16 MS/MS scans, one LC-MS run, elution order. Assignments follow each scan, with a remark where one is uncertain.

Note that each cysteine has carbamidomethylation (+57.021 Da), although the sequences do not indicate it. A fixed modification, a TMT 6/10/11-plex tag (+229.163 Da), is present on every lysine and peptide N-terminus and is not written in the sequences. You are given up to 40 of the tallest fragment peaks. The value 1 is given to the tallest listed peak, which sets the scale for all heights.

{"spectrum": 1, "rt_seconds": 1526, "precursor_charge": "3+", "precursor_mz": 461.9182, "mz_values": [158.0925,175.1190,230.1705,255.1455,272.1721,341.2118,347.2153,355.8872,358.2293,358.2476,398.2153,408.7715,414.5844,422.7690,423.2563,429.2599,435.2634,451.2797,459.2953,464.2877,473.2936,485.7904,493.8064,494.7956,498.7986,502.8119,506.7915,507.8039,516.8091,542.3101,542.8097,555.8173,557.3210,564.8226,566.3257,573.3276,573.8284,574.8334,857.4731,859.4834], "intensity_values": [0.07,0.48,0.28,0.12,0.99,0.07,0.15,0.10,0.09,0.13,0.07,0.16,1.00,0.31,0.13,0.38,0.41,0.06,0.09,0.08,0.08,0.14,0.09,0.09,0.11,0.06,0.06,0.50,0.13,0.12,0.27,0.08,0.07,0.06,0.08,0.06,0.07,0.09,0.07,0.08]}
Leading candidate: QKETS(+79.97)PR (95%)
Mass error: +0.2 ppm | Bonds covered: 6 of 6
Explained peaks:
m/z 158.09: y1-NH3
m/z 175.12: y1
m/z 230.17: whole tag
m/z 255.15: y2-NH3
m/z 272.17: y2
m/z 358.23: b1
m/z 358.25: b2^2
m/z 422.77: b3^2
m/z 429.26: p-H3PO4^3
m/z 464.29: b4-H2O^2
m/z 473.29: b4^2
m/z 507.80: b5-H3PO4^2

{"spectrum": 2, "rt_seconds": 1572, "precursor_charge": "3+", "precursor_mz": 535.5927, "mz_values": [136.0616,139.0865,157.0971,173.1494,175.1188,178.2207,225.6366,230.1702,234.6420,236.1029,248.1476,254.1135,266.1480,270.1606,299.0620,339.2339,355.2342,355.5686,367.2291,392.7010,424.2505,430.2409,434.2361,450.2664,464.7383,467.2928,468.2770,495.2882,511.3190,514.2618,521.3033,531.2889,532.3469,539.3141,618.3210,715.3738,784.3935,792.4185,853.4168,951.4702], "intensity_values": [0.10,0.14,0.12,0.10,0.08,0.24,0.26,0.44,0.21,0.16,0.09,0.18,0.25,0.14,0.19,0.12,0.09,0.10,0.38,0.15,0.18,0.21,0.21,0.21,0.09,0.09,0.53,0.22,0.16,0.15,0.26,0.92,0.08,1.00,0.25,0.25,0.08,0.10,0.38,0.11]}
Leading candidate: HTAPSS(+79.97)PSPGTRT (95%)
Mass error: +0.3 ppm | Bonds covered: 7 of 12
Explained peaks:
m/z 225.64: b2-H2O^2
m/z 230.17: whole tag
m/z 234.64: b2^2
m/z 266.15: y5^2
m/z 270.16: b3^2
m/z 339.23: a1
m/z 367.23: b1
m/z 392.70: y8-H3PO4^2
m/z 434.24: y4
m/z 450.27: b2-H2O
m/z 468.28: b2
m/z 511.32: a3
m/z 514.26: y5-NH3
m/z 521.30: b3-H2O
m/z 531.29: y5
m/z 539.31: b3
m/z 618.32: y6
m/z 715.37: y7
m/z 784.39: y8-H3PO4
m/z 792.42: b6-H3PO4

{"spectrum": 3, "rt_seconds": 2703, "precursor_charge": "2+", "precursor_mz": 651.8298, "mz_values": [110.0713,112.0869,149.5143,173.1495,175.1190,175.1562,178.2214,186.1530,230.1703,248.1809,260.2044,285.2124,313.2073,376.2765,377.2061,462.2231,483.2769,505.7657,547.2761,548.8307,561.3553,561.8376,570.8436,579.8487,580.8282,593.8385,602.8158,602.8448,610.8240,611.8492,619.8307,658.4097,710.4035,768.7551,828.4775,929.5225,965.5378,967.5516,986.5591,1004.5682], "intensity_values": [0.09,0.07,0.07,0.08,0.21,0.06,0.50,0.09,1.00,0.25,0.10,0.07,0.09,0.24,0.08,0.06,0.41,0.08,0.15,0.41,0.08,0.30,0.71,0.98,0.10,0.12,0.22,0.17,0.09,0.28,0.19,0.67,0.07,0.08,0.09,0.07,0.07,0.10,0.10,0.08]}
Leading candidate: M(+15.99)TS(+79.97)PGQK (85%) or M(+15.99)T(+79.97)SPGQK (10%)
Mass error: -0.5 ppm | Bonds covered: 4 of 6
Explained peaks (top candidate):
m/z 230.17: whole tag
m/z 376.28: y1
m/z 377.21: b1
m/z 547.28: b3-H3PO4
m/z 561.36: y3
m/z 602.84: p-H3PO4^2
m/z 619.83: p-CH4SO^2
m/z 658.41: y4
m/z 828.48: y6-H3PO4

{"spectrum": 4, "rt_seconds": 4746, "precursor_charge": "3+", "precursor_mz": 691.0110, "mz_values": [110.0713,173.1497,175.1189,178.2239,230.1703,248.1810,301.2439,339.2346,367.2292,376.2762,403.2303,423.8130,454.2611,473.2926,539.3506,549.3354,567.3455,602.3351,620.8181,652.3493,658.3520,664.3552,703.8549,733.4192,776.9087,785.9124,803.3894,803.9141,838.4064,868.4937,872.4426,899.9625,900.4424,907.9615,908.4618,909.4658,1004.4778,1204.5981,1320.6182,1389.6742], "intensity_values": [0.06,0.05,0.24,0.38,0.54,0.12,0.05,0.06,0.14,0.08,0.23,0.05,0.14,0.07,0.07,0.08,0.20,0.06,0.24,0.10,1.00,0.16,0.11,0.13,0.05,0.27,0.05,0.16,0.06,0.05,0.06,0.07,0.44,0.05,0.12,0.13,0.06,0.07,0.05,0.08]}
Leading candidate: HSLPS(+79.97)PSRPGVEDVER (98%)
Mass error: +0.7 ppm | Bonds covered: 8 of 15
Explained peaks:
m/z 110.07: Imm-H
m/z 175.12: y1
m/z 230.17: whole tag
m/z 339.23: a1
m/z 367.23: b1
m/z 403.23: y3
m/z 454.26: b2
m/z 539.35: a3
m/z 549.34: b3-H2O
m/z 567.35: b3
m/z 620.82: y11^2
m/z 658.35: p-H3PO4^3
m/z 703.85: b11-H2O^2
m/z 733.42: b5-H3PO4
m/z 785.91: b13-H3PO4^2
m/z 803.39: y7
m/z 803.91: y15-H3PO4^2
m/z 899.96: b15-H3PO4^2
m/z 900.44: y8

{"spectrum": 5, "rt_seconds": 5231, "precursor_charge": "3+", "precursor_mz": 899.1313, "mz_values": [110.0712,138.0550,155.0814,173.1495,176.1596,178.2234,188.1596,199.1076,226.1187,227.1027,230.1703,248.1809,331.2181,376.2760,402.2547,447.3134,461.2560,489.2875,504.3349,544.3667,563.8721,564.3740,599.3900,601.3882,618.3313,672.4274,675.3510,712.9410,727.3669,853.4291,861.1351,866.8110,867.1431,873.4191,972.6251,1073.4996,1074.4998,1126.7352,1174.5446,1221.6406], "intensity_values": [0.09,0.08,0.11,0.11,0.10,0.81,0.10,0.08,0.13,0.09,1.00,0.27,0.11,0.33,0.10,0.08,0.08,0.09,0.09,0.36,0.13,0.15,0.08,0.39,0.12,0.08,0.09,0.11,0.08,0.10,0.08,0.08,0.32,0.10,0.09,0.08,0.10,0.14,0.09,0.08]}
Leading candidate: TASEGS(+79.97)EAETPEAPKQPAK (85%) or TASEGSEAET(+79.97)PEAPKQPAK (15%)
Mass error: -0.0 ppm | Bonds covered: 11 of 18
Explained peaks (top candidate):
m/z 230.17: whole tag
m/z 331.22: b1
m/z 376.28: y1
m/z 402.25: b2
m/z 447.31: y2
m/z 489.29: b3
m/z 544.37: y3
m/z 563.87: y6^2
m/z 564.37: y6^2+i
m/z 599.39: y7^2
m/z 618.33: b4
m/z 672.43: y4
m/z 675.35: b5
m/z 873.42: b7-H3PO4
m/z 1073.50: b9-H3PO4
m/z 1074.50: b9-H3PO4+i
m/z 1126.74: y6
m/z 1174.54: b10-H3PO4

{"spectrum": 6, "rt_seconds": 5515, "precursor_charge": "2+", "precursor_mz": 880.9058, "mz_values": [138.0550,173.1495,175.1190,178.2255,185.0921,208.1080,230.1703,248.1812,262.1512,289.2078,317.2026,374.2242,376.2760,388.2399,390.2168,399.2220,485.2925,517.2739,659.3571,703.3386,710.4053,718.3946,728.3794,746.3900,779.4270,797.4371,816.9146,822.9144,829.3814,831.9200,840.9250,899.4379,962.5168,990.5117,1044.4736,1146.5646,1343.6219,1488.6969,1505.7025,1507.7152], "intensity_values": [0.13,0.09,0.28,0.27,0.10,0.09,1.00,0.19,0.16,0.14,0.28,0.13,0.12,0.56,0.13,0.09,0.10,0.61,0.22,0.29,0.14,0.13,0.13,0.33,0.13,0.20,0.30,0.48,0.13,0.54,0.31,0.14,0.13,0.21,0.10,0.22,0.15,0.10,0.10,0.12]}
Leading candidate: SGPTSSPFSS(+79.97)PASSR (95%)
Mass error: -0.6 ppm | Bonds covered: 8 of 14
Explained peaks:
m/z 175.12: y1
m/z 230.17: whole tag
m/z 262.15: y2
m/z 289.21: a1
m/z 317.20: b1
m/z 374.22: b2
m/z 517.27: y5
m/z 659.36: b5
m/z 718.39: a6
m/z 728.38: b6-H2O
m/z 746.39: b6
m/z 831.92: p-H3PO4^2
m/z 962.52: a8
m/z 990.51: b8
m/z 1146.56: b10-H3PO4

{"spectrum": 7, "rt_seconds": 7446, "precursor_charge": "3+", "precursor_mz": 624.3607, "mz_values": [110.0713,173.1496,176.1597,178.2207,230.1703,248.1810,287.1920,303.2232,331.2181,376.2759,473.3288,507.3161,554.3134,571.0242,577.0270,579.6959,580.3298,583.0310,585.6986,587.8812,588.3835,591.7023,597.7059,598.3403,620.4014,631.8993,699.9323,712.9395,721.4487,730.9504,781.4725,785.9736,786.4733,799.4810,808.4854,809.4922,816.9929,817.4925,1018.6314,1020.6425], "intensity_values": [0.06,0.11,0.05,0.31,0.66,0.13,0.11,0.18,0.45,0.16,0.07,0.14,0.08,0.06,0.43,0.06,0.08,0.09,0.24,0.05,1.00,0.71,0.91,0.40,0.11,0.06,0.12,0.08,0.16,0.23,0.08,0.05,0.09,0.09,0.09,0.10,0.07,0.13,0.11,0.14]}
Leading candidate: TPTS(+79.97)PKTLMK (55%) or TPT(+79.97)SPKTLMK (30%) or T(+79.97)PTSPKTLMK (15%)
Explained peaks (top candidate):
m/z 230.17: whole tag
m/z 303.22: a1
m/z 331.22: b1
m/z 376.28: y1
m/z 507.32: y2
m/z 588.38: y6^2
m/z 591.70: p-H3PO4^3
m/z 598.34: b4-H3PO4
m/z 620.40: y3
m/z 721.45: y4

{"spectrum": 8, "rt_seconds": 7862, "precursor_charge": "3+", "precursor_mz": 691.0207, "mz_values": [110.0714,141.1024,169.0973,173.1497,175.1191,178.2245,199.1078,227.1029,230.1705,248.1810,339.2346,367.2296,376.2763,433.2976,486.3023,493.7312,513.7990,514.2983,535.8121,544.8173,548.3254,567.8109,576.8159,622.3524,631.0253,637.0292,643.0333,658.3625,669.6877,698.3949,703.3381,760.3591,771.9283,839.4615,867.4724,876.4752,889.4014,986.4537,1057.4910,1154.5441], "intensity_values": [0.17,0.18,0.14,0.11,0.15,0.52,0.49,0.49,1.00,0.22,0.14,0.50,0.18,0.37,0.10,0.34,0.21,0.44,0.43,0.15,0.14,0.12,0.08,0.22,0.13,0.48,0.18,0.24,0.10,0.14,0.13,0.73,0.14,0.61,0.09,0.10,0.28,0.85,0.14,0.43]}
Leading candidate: HFPLDLRTS(+79.97)M(+15.99)DGK (55%) or HFPLDLRT(+79.97)SM(+15.99)DGK (40%)
Explained peaks (top candidate):
m/z 110.07: Imm-H
m/z 230.17: whole tag
m/z 339.23: a1
m/z 367.23: b1
m/z 376.28: y1
m/z 433.30: y2
m/z 486.30: a2
m/z 514.30: b2
m/z 548.33: y3
m/z 567.81: y8-H3PO4^2
m/z 658.36: p-H3PO4^3
m/z 669.69: p-CH4SO^3
m/z 839.46: b5

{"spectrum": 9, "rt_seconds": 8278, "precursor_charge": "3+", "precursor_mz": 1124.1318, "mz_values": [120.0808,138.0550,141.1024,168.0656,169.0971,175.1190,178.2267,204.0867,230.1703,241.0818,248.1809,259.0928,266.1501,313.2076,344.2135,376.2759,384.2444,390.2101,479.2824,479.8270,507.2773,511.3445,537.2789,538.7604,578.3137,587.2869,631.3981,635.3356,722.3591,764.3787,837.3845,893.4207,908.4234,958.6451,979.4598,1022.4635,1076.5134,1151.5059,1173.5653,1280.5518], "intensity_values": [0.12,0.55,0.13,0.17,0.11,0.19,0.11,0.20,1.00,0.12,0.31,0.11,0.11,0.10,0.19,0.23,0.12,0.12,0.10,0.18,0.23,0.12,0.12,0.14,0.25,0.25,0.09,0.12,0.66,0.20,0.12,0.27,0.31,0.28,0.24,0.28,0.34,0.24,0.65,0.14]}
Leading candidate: NYAGEEEEEGS(+79.97)GSSEGFEPPAADGQFSGAR (35%) or NYAGEEEEEGSGSS(+79.97)EGFEPPAADGQFSGAR (35%) or NYAGEEEEEGSGS(+79.97)SEGFEPPAADGQFSGAR (30%)
Explained peaks (top candidate):
m/z 120.08: Imm-F
m/z 141.10: internal-PA-CO
m/z 169.10: internal-PA
m/z 175.12: y1
m/z 230.17: whole tag
m/z 241.08: internal-EE-H2O
m/z 259.09: internal-EE
m/z 266.15: internal-PPA
m/z 344.21: b1
m/z 390.21: y4
m/z 479.28: a2
m/z 507.28: b2
m/z 537.28: y5
m/z 538.76: y11^2
m/z 578.31: b3
m/z 587.29: y12^2
m/z 635.34: b4
m/z 722.36: y7
m/z 764.38: b5
m/z 837.38: y8
m/z 893.42: b6
m/z 908.42: y9
m/z 979.46: y10
m/z 1022.46: b7
m/z 1076.51: y11
m/z 1151.51: b8
m/z 1173.57: y12
m/z 1280.55: b9

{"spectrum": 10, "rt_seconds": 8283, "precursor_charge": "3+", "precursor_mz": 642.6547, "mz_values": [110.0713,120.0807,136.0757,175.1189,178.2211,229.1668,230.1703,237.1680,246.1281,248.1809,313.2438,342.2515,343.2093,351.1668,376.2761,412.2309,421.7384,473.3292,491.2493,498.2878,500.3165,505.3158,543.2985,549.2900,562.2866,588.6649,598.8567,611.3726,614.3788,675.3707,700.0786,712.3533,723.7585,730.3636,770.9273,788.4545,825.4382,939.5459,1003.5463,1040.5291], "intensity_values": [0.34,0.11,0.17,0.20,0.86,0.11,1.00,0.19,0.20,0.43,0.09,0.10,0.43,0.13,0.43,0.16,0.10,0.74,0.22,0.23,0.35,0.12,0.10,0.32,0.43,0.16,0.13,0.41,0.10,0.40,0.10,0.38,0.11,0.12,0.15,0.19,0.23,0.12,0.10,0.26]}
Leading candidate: NM(+15.99)ALLSQLYHS(+79.97)PAR (99%)
Mass error: -0.5 ppm | Bonds covered: 7 of 13
Explained peaks:
m/z 110.07: Imm-H
m/z 136.08: Imm-Y
m/z 175.12: y1
m/z 230.17: whole tag
m/z 343.21: y3
m/z 412.23: y4-H3PO4
m/z 491.25: b2
m/z 498.29: b3-CH4SO
m/z 549.29: y5-H3PO4
m/z 562.29: b3
m/z 611.37: b4-CH4SO
m/z 675.37: b4
m/z 712.35: y6-H3PO4
m/z 788.45: b5
m/z 825.44: y7-H3PO4
m/z 939.55: b7-CH4SO
m/z 1003.55: b7
m/z 1040.53: y9-H3PO4

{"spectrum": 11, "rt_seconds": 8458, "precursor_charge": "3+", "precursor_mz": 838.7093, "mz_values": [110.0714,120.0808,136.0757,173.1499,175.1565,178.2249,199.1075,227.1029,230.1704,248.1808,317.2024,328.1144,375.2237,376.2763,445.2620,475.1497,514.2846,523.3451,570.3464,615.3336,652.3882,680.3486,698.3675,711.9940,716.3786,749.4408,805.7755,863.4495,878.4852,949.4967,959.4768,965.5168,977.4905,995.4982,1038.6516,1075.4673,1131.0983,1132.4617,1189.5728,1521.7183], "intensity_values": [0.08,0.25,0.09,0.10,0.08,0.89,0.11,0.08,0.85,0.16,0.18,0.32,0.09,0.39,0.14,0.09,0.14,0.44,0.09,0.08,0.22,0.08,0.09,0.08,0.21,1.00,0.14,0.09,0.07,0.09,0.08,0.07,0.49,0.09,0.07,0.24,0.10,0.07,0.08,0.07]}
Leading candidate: SQS(+79.97)TTFNPDDM(+15.99)SEPEFK (70%) or SQST(+79.97)TFNPDDM(+15.99)SEPEFK (20%) or SQSTT(+79.97)FNPDDM(+15.99)SEPEFK (10%)
Explained peaks (top candidate):
m/z 120.08: Imm-F
m/z 199.11: internal-EP-CO
m/z 227.10: internal-EP
m/z 230.17: whole tag
m/z 317.20: b1
m/z 328.11: internal-PDD
m/z 375.22: y4^2
m/z 376.28: y1
m/z 445.26: b2
m/z 475.15: internal-PDDM(+15.99)
m/z 514.28: b3-H3PO4
m/z 523.35: y2
m/z 615.33: b4-H3PO4
m/z 652.39: y3
m/z 716.38: b5-H3PO4
m/z 749.44: y4
m/z 863.45: b6-H3PO4
m/z 878.49: y5
m/z 965.52: y6
m/z 977.49: b7-H3PO4
m/z 1075.47: b7
m/z 1189.57: b9-H3PO4

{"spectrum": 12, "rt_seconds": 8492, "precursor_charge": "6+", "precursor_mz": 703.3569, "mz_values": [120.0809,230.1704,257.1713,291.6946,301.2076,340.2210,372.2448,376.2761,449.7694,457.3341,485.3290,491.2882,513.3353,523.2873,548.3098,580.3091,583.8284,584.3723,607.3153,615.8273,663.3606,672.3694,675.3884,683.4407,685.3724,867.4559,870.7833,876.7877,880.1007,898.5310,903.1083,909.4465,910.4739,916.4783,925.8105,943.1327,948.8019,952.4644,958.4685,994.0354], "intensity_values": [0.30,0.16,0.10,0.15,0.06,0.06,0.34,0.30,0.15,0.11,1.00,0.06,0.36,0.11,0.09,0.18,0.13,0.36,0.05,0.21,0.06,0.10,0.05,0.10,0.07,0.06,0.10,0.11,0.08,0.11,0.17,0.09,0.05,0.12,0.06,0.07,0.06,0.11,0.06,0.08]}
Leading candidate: AAIPPPVYEEPDRPRS(+79.97)PTGPSNSFLANM(+15.99)GGTVAHK (75%)
Explained peaks:
m/z 120.08: Imm-F
m/z 230.17: whole tag
m/z 257.17: y2^2
m/z 301.21: b1
m/z 372.24: b2
m/z 376.28: y1
m/z 449.77: y7^2
m/z 457.33: a3
m/z 485.33: b3
m/z 491.29: y8-CH4SO^2
m/z 513.34: y2
m/z 523.29: y8^2
m/z 548.31: y9-CH4SO^2
m/z 580.31: y9^2
m/z 583.83: y10-CH4SO^2
m/z 584.37: y3
m/z 607.32: y10-NH3^2
m/z 615.83: y10^2
m/z 663.36: y11-H2O^2
m/z 672.37: y11^2
m/z 683.44: y4
m/z 880.10: b22^3
m/z 898.53: y7
m/z 903.11: y23^3
m/z 994.04: b16-H3PO4^2

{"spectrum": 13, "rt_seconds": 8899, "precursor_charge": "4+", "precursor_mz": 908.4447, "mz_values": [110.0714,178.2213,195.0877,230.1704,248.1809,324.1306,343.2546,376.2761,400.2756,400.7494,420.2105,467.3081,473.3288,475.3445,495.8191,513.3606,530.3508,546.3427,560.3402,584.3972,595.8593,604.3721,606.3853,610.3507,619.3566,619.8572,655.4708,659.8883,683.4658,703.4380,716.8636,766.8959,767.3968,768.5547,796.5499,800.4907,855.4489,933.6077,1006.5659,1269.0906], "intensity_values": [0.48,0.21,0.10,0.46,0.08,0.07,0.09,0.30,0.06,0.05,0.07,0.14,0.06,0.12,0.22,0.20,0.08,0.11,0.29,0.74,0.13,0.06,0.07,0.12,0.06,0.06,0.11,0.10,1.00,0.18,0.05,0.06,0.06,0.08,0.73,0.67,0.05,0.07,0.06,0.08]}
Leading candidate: LGLAVIHGEAQCTELDM(+15.99)DDGRHS(+79.97)PPMVK (98%)
Mass error: +1.4 ppm | Bonds covered: 16 of 27
Explained peaks:
m/z 110.07: Imm-H
m/z 195.09: internal-HG
m/z 230.17: whole tag
m/z 324.13: internal-HGE
m/z 343.25: b1
m/z 376.28: y1
m/z 400.28: b2
m/z 400.75: y5^2
m/z 467.31: b7^2
m/z 475.34: y2
m/z 495.82: b8^2
m/z 513.36: b3
m/z 560.34: b9^2
m/z 584.40: b4
m/z 595.86: b10^2
m/z 606.39: y3
m/z 610.35: y9-H3PO4^2
m/z 655.47: a5
m/z 659.89: b11^2
m/z 683.47: b5
m/z 703.44: y4
m/z 768.55: a6
m/z 796.55: b6
m/z 800.49: y5
m/z 933.61: b7
m/z 1006.57: y7-H3PO4

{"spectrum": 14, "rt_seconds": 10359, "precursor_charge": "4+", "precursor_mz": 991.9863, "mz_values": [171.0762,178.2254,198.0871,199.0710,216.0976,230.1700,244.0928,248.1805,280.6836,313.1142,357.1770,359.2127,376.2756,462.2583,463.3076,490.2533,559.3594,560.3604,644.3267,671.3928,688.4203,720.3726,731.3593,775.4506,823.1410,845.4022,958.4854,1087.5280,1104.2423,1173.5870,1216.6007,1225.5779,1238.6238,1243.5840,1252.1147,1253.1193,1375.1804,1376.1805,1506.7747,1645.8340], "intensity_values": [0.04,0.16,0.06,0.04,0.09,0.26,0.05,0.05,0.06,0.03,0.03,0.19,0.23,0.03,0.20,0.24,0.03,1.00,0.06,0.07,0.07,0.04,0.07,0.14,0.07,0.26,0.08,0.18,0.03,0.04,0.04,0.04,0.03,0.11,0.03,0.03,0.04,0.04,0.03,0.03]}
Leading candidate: EMPGSNIESS(+79.97)PEVEERPAVLSALDQSQSQPSK (65%) or EMPGSNIES(+79.97)SPEVEERPAVLSALDQSQSQPSK (10%) or EMPGSNIESSPEVEERPAVLS(+79.97)ALDQSQSQPSK (10%)
Explained peaks (top candidate):
m/z 198.09: internal-QS-H2O
m/z 216.10: internal-QS
m/z 230.17: whole tag
m/z 244.09: internal-DQ
m/z 280.68: y3^2
m/z 357.18: internal-NIE
m/z 359.21: b1
m/z 376.28: y1
m/z 462.26: a2
m/z 463.31: y2
m/z 490.25: b2
m/z 560.36: y3
m/z 644.33: b4
m/z 671.39: y4-NH3
m/z 688.42: y4
m/z 731.36: b5
m/z 775.45: y5
m/z 845.40: b6
m/z 958.49: b7
m/z 1087.53: b8
m/z 1216.60: y9-NH3
m/z 1243.58: b10-H3PO4
m/z 1375.18: b24-H3PO4^2

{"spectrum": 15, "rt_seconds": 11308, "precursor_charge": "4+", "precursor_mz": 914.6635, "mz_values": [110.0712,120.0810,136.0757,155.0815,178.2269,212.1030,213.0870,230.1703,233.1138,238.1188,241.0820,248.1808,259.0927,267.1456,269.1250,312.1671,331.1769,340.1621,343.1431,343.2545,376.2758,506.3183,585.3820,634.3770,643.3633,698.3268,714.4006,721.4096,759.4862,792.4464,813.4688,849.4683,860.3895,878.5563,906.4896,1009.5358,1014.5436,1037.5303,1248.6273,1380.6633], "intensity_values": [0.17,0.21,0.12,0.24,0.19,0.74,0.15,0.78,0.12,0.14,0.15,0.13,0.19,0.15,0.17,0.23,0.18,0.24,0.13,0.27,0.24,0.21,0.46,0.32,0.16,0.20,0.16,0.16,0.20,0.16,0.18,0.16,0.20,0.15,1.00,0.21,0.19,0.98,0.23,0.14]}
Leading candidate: LYQSAGGMPGGMPGGFPGGGAPPSGGASS(+79.97)GPTIEEVD (25%) or LYQSAGGMPGGMPGGFPGGGAPPSGGAS(+79.97)SGPTIEEVD (25%) or LYQSAGGMPGGMPGGFPGGGAPPS(+79.97)GGASSGPTIEEVD (20%) or LYQSAGGMPGGMPGGFPGGGAPPSGGASSGPT(+79.97)IEEVD (15%)
Explained peaks (top candidate):
m/z 120.08: Imm-F
m/z 136.08: Imm-Y
m/z 212.10: internal-PGG
m/z 230.17: whole tag
m/z 233.11: y2
m/z 269.13: internal-PGGG
m/z 340.16: internal-PGGGA
m/z 343.14: internal-GGMP
m/z 343.25: b1
m/z 506.32: b2
m/z 634.38: b3
m/z 721.41: b4
m/z 792.45: b5
m/z 849.47: b6
m/z 906.49: b7
m/z 1009.54: a8
m/z 1037.53: b8
m/z 1248.63: b11

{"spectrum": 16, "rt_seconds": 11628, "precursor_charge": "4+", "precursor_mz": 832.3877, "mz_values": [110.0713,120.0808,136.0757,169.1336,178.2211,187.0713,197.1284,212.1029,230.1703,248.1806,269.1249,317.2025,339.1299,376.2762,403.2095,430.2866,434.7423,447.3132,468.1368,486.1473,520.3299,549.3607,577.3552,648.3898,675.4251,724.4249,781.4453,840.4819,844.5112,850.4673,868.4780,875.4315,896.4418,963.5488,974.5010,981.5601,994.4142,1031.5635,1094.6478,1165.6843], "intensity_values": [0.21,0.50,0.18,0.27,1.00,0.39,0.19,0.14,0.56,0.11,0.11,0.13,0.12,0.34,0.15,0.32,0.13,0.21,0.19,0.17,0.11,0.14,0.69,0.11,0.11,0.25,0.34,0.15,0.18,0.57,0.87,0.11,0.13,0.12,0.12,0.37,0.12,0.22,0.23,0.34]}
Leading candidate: SLFFGSILAPVHS(+79.97)PQGPNPVLAEDS(+79.97)DGEG (90%)
Mass error: +2.1 ppm | Bonds covered: 10 of 28
Explained peaks:
m/z 110.07: Imm-H
m/z 120.08: Imm-F
m/z 169.13: internal-PV-CO
m/z 187.07: y2-H2O
m/z 197.13: internal-PV
m/z 212.10: internal-PN
m/z 230.17: whole tag
m/z 269.12: internal-GPN
m/z 317.20: b1
m/z 430.29: b2
m/z 549.36: a3
m/z 577.36: b3
m/z 724.42: b4
m/z 781.45: b5
m/z 840.48: a6
m/z 850.47: b6-H2O
m/z 868.48: b6
m/z 963.55: b7-H2O
m/z 974.50: b16^2
m/z 981.56: b7
m/z 1094.65: b8
m/z 1165.68: b9

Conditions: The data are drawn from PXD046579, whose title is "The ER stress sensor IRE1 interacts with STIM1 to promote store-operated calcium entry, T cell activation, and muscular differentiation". Organism of origin: Mus musculus. Phosphoproteomic comparison of IRE1 knockout mouse embryonic fibroblasts with knockout cells re-expressing HA-tagged IRE1, grown in 25 mM glucose medium. Biological replicates of both genotypes were TMT-labelled, pooled and analysed in a single multiplexed run after phosphopeptide enrichment. Sample details: strain: mouse embryonic fibroblasts; material: cells; medium: 25 mM glucose medium; extract: Fe-NTA phosphopeptide enrichment; mixed genotypes: IRE1 knockout and IRE1 knockout with IRE1-HA re-expression. Digested with trypsin. The spectra come from Orbitrap Fusion Lumos, and fragmentation was by HCD.